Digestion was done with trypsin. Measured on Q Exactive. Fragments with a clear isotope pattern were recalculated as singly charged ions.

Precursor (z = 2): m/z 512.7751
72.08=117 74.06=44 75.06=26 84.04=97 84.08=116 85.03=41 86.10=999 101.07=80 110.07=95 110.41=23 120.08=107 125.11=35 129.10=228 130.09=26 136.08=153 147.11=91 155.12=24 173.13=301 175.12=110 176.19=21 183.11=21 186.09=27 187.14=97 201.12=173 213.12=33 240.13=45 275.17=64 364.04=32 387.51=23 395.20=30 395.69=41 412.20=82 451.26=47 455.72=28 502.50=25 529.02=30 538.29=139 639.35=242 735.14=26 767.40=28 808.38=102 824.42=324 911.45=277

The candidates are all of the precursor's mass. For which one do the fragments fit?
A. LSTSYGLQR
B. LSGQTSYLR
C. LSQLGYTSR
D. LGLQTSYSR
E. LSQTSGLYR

B

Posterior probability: 99%
Annotated peaks: y1 +R (175.12), y3 +YL (451.26), y4 +S (538.29), y5 +T (639.35), y6 +Q (767.40), y7 +G (824.42), y8 +S (911.45), b2 +LS (201.12), b2-H2O (183.11), b3-H2O (240.13), a2 (173.13), GQ internal (186.09), immonium T (74.06), immonium Q-NH3 (84.04), immonium L/I (86.10), immonium Q (101.07), immonium Y (136.08)